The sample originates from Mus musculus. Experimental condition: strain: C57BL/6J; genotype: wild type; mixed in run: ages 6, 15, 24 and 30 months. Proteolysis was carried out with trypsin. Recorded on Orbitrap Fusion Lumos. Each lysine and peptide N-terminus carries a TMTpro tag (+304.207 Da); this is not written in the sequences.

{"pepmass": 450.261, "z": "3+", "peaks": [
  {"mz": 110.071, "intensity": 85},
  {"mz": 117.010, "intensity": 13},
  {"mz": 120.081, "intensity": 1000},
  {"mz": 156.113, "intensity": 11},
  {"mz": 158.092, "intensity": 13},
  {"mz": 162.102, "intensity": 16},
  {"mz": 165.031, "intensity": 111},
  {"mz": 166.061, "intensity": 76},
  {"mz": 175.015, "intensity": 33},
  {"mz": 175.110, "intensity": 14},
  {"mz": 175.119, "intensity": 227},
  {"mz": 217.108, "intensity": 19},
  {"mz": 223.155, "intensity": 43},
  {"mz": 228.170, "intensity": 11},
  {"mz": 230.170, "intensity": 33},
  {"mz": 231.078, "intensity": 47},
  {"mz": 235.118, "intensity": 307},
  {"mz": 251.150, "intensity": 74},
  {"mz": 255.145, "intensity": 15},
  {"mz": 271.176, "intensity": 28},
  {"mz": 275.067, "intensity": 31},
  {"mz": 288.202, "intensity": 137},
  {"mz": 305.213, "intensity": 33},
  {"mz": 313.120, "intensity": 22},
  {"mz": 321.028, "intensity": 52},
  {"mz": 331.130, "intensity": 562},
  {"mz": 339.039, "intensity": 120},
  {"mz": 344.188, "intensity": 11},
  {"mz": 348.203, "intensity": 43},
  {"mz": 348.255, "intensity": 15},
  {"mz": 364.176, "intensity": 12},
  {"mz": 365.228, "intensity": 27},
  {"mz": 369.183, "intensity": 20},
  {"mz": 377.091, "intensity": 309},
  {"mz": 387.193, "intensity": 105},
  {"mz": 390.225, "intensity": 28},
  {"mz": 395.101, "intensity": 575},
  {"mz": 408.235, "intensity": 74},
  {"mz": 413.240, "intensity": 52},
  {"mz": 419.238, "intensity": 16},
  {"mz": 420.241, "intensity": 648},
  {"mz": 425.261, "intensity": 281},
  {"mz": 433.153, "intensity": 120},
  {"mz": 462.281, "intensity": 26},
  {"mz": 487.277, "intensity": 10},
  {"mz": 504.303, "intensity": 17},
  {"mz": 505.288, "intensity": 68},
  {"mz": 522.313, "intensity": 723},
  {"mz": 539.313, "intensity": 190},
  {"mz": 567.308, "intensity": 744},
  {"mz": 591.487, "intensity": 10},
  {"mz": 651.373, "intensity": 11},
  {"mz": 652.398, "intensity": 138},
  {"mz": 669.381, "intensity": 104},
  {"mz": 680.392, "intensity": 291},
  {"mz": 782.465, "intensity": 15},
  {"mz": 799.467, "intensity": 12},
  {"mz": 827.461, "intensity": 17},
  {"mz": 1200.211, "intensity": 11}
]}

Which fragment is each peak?
m/z 175.12: y1
m/z 288.20: y2
m/z 425.26: y3
m/z 522.31: y4
m/z 669.38: y5
m/z 782.47: y6
m/z 420.24: b1
m/z 567.31: b2
m/z 680.39: b3
m/z 827.46: b4
m/z 158.09: y1-NH3
m/z 271.18: y2-NH3
m/z 408.24: y3-NH3
m/z 504.30: y4-H2O
m/z 505.29: y4-NH3
m/z 539.31: a2
m/z 652.40: a3
m/z 799.47: a4
m/z 223.16: internal HL-CO
m/z 235.12: internal PH
m/z 251.15: internal HL
m/z 348.20: internal PHL
m/z 110.07: imm H
m/z 120.08: imm F
m/z 305.21: cleaved tag

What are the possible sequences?
DFLFPHLR
How sure: 0.99

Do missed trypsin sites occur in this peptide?
No site was missed.

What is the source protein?
Rab3 GTPase-activating protein non-catalytic subunit (Rab3gap2, Q8BMG7), residues 19 to 26.

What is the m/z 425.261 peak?
The peak at m/z 425.261 is assigned to y3, which represents the last 3 residues (HLR), charge 1+.

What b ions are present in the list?
b1, b2, b3 and b4.